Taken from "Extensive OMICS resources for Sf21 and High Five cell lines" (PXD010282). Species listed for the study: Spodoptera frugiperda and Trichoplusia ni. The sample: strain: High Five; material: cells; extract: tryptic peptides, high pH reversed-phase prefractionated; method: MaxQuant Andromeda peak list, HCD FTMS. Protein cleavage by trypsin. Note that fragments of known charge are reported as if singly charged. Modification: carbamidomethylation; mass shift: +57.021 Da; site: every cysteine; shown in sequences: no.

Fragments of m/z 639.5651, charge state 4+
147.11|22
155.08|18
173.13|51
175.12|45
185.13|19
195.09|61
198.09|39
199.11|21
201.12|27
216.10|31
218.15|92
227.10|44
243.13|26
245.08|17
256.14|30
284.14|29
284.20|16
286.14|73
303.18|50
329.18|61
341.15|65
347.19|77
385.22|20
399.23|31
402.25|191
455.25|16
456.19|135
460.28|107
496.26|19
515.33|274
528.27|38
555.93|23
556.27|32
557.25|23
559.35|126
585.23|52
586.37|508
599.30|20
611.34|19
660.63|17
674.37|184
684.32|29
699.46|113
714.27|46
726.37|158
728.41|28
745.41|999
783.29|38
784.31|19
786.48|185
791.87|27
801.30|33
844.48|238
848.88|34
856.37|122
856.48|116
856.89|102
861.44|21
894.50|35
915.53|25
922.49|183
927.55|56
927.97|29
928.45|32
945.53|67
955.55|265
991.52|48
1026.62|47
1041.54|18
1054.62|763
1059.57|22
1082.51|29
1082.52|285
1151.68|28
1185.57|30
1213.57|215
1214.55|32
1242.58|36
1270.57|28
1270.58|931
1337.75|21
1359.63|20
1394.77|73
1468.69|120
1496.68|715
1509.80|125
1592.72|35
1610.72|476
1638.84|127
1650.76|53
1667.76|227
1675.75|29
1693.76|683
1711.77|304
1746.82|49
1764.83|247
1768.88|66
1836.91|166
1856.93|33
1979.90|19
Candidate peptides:
- HGFIRDPVCMGPENTVADVLEAK (0.99)
Mods: only the fixed ones
Chemical formula: C110H175N31O35S2
Calculated mass: 2554.2308 Da
Mass error: +0.2 ppm
Explained intensity: 56%
Protein match: Inosine-5'-monophosphate dehydrogenase (LOC113508532, A0A7E5X472)
Labelled peaks: y1+ (147.11), y2+ (218.15), y3+ (347.19), y4+ (460.28), y5+ (559.35), y6+ (674.37), y7+ (745.41), y8+ (844.48), y9+ (945.53), y10+ (1059.57), b2+ (195.09), b5+ (611.34), b6+ (726.37), b8+ (922.49), b9+ (1082.52), b10+ (1213.57), b11+ (1270.58), b12++ (684.32), b13+ (1496.68), b14+ (1610.72), b15+ (1711.77), y2-NH3+ (201.12), y3-H2O+ (329.18), b14-H2O+ (1592.72), b15-H2O+ (1693.76), a8+ (894.50), a10+ (1185.57), a11+ (1242.58), a13+ (1468.69), internal GP (155.08), internal NT-H2O (198.09), internal PE-CO (199.11), internal NT (216.10), internal PE (227.10), internal LE (243.13), internal VAD (286.14), internal IRD (385.22), internal ADVL (399.23)